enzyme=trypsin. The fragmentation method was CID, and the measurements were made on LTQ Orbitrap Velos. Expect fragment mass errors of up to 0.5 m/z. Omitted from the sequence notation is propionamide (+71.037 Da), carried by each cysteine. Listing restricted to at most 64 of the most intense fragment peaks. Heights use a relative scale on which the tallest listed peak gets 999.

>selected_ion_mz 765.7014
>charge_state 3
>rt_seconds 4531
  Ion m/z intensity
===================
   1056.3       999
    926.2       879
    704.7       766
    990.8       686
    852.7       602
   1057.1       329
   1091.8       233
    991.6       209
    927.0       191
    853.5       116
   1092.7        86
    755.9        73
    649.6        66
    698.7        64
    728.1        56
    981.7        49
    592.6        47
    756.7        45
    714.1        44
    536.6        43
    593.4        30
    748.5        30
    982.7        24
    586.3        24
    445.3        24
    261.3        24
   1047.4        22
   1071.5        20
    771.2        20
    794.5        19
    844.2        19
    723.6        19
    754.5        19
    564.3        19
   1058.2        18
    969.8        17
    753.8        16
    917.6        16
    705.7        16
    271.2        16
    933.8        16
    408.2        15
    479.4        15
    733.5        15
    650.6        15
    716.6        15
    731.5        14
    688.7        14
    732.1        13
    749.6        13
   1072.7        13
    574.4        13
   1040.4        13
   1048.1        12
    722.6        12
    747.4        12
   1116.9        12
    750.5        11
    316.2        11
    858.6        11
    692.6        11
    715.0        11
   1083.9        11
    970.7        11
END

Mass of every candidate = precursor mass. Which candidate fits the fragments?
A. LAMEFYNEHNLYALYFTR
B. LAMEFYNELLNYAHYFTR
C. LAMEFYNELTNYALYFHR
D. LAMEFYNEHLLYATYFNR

B, which is LAMEFYNELLNYAHYFTR. b and y ions matched to peaks: 13 for A, 17 for B, 13 for C and 12 for D.

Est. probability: 99%
Fragment matches: 445.3 b4, 536.6 y8^2+, 586.3 y4, 649.6 y10^2+, 704.7 y16^3+, 714.1 y11^2+, 728.1 y17^3+, 852.7 y13^2+, 926.2 y14^2+, 990.8 y15^2+, 1056.3 y16^2+, 1071.5 y8, 1072.7 y8 13C, 1091.8 y17^2+